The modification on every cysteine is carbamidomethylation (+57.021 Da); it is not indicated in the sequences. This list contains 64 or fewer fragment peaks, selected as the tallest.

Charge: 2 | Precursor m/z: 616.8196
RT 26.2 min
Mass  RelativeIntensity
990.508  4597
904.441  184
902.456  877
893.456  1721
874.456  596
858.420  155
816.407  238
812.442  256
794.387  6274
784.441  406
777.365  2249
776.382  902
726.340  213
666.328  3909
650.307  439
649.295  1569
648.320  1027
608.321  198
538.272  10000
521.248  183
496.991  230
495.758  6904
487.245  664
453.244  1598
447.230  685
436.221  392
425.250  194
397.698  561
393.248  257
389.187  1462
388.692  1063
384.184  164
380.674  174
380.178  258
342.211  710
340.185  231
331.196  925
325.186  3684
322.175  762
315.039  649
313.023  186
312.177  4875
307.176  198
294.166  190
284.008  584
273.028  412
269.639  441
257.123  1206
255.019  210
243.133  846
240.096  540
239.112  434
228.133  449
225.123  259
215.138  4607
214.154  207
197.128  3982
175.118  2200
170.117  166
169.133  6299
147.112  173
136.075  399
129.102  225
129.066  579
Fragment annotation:
y1+: 175.118
y2+: 312.177
y4+: 538.272
y5+: 666.328
y6+: 794.387
y6++: 397.698
y7+: 893.456
y7++: 447.230
y8+: 990.508
y8++: 495.758
b2+: 243.133
b3+: 340.185
y2-H2O+: 294.166
y4-NH3+: 521.248
y5-H2O+: 648.320
y6-H2O+: 776.382
y6-NH3+: 777.365
y6-H2O++: 388.692
y6-NH3++: 389.187
y8-NH3++: 487.245
b2-H2O+: 225.123
b3-H2O+: 322.175
b8-NH3+: 904.441
a2+: 215.138
internal-PV-CO: 169.133
internal-PV: 197.128
internal-VQ: 228.133
internal-QQ: 257.123
internal-PVQ: 325.186
internal-PVQQ: 453.244
Matches: {"ELPVQQPEHR": 0.99}
Theoretical neutral mass: 1231.6309 Da
Precursor error: -5.1 ppm
Backbone bonds with an ion: 7 of 9
Stretches of unproven order: E1-L2, P7-E8

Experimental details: The sample was taken from Homo sapiens. Tandem mass spectra were obtained by HCD.